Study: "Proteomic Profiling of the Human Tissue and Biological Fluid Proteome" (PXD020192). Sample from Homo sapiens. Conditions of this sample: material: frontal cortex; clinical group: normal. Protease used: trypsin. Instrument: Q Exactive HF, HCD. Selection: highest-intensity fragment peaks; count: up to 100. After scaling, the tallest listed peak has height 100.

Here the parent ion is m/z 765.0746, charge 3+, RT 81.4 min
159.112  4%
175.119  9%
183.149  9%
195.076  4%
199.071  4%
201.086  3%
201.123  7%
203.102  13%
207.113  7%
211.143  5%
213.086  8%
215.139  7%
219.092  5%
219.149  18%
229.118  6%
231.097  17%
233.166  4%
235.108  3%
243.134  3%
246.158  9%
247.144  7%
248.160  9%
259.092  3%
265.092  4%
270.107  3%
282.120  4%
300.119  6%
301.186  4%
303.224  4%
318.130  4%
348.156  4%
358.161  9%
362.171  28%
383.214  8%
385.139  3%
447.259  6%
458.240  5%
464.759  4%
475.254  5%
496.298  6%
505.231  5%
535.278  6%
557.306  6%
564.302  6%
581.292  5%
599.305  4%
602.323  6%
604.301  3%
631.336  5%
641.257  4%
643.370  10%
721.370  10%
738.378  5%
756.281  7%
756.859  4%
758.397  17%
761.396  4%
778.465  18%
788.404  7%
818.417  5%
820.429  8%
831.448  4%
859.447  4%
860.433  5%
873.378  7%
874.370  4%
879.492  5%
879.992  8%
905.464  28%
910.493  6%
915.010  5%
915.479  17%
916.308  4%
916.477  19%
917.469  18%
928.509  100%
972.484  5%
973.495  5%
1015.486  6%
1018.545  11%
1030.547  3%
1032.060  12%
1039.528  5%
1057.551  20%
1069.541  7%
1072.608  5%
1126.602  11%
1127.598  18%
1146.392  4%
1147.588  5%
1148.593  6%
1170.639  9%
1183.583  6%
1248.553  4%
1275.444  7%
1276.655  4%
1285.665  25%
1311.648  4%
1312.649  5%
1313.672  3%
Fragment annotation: 248.160: y2, 1018.545: y18^2, 721.370: b6, 820.429: b7, 917.469: b16^2, 859.447: y15-H2O^2
Peptide candidates:
#1 [Carbamidomethyl]-SISGRYVSIGKFGTC[Carbamidomethyl]YVLTK [very low]
Observed mass: 2292.202 Da